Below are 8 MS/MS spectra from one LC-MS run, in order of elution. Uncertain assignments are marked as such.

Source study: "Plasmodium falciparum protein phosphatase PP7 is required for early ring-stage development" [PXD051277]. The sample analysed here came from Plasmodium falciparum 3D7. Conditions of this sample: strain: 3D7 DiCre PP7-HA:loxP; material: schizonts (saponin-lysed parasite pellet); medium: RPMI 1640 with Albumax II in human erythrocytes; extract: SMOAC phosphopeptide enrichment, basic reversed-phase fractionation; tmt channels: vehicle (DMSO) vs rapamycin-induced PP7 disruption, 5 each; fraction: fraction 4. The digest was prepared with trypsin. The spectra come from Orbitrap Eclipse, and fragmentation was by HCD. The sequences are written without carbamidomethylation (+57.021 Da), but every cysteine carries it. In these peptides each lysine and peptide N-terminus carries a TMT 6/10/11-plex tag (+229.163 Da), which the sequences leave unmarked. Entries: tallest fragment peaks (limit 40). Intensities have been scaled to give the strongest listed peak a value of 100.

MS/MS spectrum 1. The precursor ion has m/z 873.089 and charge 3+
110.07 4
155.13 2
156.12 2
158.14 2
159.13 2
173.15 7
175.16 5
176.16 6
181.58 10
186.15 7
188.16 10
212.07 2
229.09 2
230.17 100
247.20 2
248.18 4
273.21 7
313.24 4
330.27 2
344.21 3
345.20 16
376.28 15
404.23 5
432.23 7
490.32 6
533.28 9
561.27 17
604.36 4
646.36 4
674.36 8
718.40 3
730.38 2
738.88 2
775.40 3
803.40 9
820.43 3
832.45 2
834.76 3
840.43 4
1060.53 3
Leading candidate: DSELEKNS[+79.9663]DNNNNNNK via the M+1 peak (98%)
Bond coverage: 11 of 15
Peak identities:
376.28,y1
490.32,y2
604.36,y3
718.40,y4
832.45,y5
1060.53,y7
345.20,b1
432.23,b2
561.27,b3
674.36,b4
803.40,b5
404.23,a2
533.28,a3
646.36,a4
775.40,a5
230.17,tag ion

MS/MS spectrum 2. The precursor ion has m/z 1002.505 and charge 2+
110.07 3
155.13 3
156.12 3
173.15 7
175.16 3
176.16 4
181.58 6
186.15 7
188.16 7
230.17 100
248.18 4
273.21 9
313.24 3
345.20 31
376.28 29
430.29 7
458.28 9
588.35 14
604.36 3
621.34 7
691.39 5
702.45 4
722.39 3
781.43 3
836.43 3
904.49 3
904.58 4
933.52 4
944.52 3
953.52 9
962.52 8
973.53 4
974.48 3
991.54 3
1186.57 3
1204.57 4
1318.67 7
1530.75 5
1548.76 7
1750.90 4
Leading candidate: DIYTNRNQT[+79.9663]PDK via the M+1 peak (90%); alternatively DIYTNRN[+0.9840]QT[+79.9663]PDK (5%)
A deamidated peptide is hard to tell from a heavier isotope of the unmodified one.
Bond coverage: 7 of 11
Peak identities, assuming the first:
376.28,y1
588.35,y3
345.20,b1
458.28,b2
621.34,b3
722.39,b4
836.43,b5
430.29,a2
230.17,tag ion

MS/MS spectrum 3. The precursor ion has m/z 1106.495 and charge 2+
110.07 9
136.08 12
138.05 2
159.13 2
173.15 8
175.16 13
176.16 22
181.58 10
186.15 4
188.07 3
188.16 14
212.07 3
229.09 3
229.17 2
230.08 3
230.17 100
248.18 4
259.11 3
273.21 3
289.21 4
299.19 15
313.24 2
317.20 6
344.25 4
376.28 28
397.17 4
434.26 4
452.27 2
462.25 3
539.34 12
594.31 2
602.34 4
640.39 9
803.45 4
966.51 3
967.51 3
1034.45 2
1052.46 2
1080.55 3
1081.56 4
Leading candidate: S[+79.9663]YNNNNNNYYTYK via the M+2 peak (30%); alternatively SYNNN[+0.9840]NNNY[+79.9663]YTYK via the M+1 peak (10%); alternatively SYNN[+0.9840]NNNNY[+79.9663]YTYK via the M+1 peak (10%); alternatively SYNNNNN[+0.9840]NY[+79.9663]YTYK via the M+1 peak (5%)
Peak identities, assuming the first:
376.28,y1
539.34,y2
640.39,y3
803.45,y4
966.51,y5
1080.55,y6
397.17,b1
462.25,b2-H3PO4
136.08,immonium Y
230.17,tag ion
967.51,y5 isotope
1081.56,y6 isotope

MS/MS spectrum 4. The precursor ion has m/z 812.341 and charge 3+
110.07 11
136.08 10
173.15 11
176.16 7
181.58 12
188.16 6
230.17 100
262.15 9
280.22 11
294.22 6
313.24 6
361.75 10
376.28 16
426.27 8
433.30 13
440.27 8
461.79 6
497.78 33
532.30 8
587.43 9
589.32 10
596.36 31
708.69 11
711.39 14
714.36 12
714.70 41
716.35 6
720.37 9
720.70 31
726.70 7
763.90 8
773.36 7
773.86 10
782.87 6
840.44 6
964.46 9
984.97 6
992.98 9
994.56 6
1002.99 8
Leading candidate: KYEDS[+79.9663]NS[+79.9663]S[+79.9663]DDYKG (99%)
Bond coverage: 6 of 12
Peak identities:
433.30,y2
596.36,y3
711.39,y4
587.43,b1
294.22,b1++
440.27,b3++
994.56,b4
497.78,b4++
532.30,b5-H3PO4++
589.32,b6-H3PO4++
136.08,immonium Y
230.17,tag ion

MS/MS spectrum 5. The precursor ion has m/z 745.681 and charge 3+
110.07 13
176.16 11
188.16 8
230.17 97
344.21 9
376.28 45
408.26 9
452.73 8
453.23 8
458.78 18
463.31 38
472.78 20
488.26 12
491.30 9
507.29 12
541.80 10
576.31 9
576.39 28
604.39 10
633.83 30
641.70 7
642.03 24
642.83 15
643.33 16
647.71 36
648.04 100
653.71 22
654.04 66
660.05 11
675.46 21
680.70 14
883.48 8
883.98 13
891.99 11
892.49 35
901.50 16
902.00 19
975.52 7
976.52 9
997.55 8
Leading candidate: NKNES[+79.9663]S[+79.9663]S[+79.9663]DVLSK (99%)
Bond coverage: 7 of 11
Peak identities:
376.28,y1
463.31,y2
576.39,y3
675.46,y4
344.21,b1
408.26,b3++
472.78,b4++
507.29,b5-H3PO4++
230.17,tag ion

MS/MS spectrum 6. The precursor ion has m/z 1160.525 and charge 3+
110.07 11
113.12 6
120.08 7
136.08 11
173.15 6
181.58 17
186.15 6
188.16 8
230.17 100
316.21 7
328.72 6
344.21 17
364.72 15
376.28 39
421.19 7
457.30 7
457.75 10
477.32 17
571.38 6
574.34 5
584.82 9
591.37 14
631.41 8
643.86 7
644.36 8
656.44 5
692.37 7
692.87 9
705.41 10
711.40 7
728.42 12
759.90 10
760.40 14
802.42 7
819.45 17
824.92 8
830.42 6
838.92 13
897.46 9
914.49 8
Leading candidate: NLRN[+0.9840]GELAS[+79.9663]FSYEMENT[+79.9663]SNINNNTK (90%)
Bond coverage: 9 of 24
Peak identities:
376.28,y1
477.32,y2
591.37,y3
705.41,y4
819.45,y5
344.21,b1
457.30,b2
728.42,b4
364.72,b4++
914.49,b6
457.75,b6++
574.34,y3-NH3
802.42,y5-NH3
711.40,b4-NH3
897.46,b6-NH3
120.08,immonium F
136.08,immonium Y
230.17,tag ion

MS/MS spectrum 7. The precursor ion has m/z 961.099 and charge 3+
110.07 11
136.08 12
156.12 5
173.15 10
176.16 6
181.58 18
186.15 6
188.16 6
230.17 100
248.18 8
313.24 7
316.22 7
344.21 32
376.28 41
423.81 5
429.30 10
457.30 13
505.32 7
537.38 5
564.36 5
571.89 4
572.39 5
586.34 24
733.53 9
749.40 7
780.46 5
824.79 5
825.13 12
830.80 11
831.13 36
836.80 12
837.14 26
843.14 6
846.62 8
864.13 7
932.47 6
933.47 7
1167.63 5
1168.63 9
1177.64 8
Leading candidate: NIEYS[+79.9663]NS[+79.9663]S[+79.9663]YNS[+79.9663]NIIKK (40%); alternatively NIEYS[+79.9663]NSS[+79.9663]Y[+79.9663]NS[+79.9663]NIIKK (25%); alternatively NIEYS[+79.9663]NS[+79.9663]SY[+79.9663]NS[+79.9663]NIIKK (15%); alternatively NIEYSNS[+79.9663]S[+79.9663]Y[+79.9663]NS[+79.9663]NIIKK (5%)
Localization is not certain.
Peak identities, assuming the first:
376.28,y1
733.53,y2
846.62,y3
423.81,y3++
537.38,y5++
344.21,b1
457.30,b2
586.34,b3
749.40,b4
571.89,y6-H3PO4++
932.47,b6-H3PO4
316.22,a1
429.30,a2
136.08,immonium Y
230.17,tag ion
572.39,y6-H3PO4++ isotope
933.47,b6-H3PO4 isotope

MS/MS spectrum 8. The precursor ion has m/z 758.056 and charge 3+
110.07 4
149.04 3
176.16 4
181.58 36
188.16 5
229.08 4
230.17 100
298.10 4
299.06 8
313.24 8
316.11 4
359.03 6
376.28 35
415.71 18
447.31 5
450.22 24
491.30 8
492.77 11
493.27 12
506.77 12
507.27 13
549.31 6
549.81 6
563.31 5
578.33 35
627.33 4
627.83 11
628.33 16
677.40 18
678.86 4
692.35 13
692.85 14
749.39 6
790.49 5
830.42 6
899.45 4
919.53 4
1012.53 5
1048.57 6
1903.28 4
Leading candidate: EREADS[+79.9663]LIEELVSDK via the M+1 peak (99%)
Bond coverage: 8 of 14
Peak identities:
376.28,y1
491.30,y2
578.33,y3
677.40,y4
790.49,y5
919.53,y6
1048.57,y7
830.42,b5
415.71,b5++
627.33,b3-NH3
899.45,b6-H3PO4
450.22,b6-H3PO4++
1012.53,b7-H3PO4
506.77,b7-H3PO4++
563.31,b8-H3PO4++
627.83,b9-H3PO4++
692.35,b10-H3PO4++
298.10,internal-EAD-H2O
316.11,internal-EAD
230.17,tag ion
507.27,b7-H3PO4++ isotope
628.33,b9-H3PO4++ isotope
692.85,b10-H3PO4++ isotope